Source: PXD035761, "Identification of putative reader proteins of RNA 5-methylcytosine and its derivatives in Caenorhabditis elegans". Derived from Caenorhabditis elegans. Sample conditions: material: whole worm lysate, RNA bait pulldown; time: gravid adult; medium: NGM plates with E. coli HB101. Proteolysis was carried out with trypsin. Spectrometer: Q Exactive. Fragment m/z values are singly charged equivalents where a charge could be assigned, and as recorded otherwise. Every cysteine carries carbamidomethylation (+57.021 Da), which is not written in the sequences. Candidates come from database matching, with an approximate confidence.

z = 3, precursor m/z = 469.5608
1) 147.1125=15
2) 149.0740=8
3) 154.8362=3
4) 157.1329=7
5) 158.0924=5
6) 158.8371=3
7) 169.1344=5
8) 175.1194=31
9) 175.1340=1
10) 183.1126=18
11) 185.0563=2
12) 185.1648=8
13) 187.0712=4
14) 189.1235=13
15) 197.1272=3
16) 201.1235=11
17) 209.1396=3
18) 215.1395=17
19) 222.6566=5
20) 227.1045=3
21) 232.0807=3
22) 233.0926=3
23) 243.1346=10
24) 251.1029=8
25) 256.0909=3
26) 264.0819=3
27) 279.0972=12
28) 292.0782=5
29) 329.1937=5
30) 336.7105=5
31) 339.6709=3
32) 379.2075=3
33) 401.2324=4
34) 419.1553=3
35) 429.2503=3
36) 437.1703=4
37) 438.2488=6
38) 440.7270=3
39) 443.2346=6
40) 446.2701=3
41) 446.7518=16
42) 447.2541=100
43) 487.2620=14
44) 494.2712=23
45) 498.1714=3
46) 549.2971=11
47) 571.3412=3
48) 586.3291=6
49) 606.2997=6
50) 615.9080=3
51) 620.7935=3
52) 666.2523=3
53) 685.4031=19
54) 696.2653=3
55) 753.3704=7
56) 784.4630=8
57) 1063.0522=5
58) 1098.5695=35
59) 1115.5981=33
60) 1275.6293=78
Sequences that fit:
1. MCQWEVEIRR, secure
Chemical formula: C59H95N19O17S2; Precursor mass error: +0.8 ppm; Matched intensity: 37%; Cleavages seen: 7 of 9; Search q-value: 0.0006; Precursor neutral mass: 1405.661 Da
Fragment annotation:
1) 147.1125=15 [none]
2) 149.0740=8 [none]
3) 154.8362=3 [none]
4) 157.1329=7 [none]
5) 158.0924=5 [y1-NH3+]
6) 158.8371=3 [none]
7) 169.1344=5 [none]
8) 175.1194=31 [y1+]
9) 175.1340=1 [none]
10) 183.1126=18 [none]
11) 185.0563=2 [none]
12) 185.1648=8 [none]
13) 187.0712=4 [none]
14) 189.1235=13 [none]
15) 197.1272=3 [none]
16) 201.1235=11 [none]
17) 209.1396=3 [none]
18) 215.1395=17 [none]
19) 222.6566=5 [y3++]
20) 227.1045=3 [none]
21) 232.0807=3 [none]
22) 233.0926=3 [none]
23) 243.1346=10 [none]
24) 251.1029=8 [none]
25) 256.0909=3 [none]
26) 264.0819=3 [a2+]
27) 279.0972=12 [none]
28) 292.0782=5 [b2+]
29) 329.1937=5 [none]
30) 336.7105=5 [y5++]
31) 339.6709=3 [none]
32) 379.2075=3 [none]
33) 401.2324=4 [y6++]
34) 419.1553=3 [none]
35) 429.2503=3 [none]
36) 437.1703=4 [none]
37) 438.2488=6 [none]
38) 440.7270=3 [none]
39) 443.2346=6 [none]
40) 446.2701=3 [none]
41) 446.7518=16 [none]
42) 447.2541=100 [none]
43) 487.2620=14 [none]
44) 494.2712=23 [y7++]
45) 498.1714=3 [none]
46) 549.2971=11 [y8-H2O++]
47) 571.3412=3 [none]
48) 586.3291=6 [none]
49) 606.2997=6 [none]
50) 615.9080=3 [none]
51) 620.7935=3 [none]
52) 666.2523=3 [none]
53) 685.4031=19 [none]
54) 696.2653=3 [none]
55) 753.3704=7 [none]
56) 784.4630=8 [none]
57) 1063.0522=5 [none]
58) 1098.5695=35 [y8-NH3+]
59) 1115.5981=33 [y8+]
60) 1275.6293=78 [y9+]